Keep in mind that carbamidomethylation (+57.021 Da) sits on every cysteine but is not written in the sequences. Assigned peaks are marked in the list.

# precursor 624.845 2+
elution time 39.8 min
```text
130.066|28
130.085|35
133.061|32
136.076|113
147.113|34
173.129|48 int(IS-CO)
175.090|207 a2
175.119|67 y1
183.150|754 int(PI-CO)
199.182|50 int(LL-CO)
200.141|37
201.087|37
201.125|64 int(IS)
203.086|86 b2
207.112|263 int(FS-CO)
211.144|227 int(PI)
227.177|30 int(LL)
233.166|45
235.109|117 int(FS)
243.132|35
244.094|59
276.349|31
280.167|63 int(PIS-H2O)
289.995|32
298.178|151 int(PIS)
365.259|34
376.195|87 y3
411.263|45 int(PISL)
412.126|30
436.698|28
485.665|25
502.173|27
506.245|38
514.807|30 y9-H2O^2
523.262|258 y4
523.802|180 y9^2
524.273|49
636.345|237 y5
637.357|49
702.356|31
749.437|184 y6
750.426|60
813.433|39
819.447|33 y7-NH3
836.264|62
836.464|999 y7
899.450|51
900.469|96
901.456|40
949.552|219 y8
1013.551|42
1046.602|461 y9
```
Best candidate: AMPISLLFSNR
Assignment confidence: 99%
Competing matches: none found
Theoretical neutral mass: 1247.6696 Da; Bonds covered: 8 of 10; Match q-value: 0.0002; Order taken from the database: A1-M2, S9-N10

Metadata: Conditions of this sample: organism: Plasmodium falciparum; strain: NF54; extract: streptavidin pull-down of biotinylated proteins; method: nanoLC-MS/MS Orbitrap Exploris 480 DDA positive mode. Proteins were cut into peptides with trypsin. Fragmentation was done with HCD.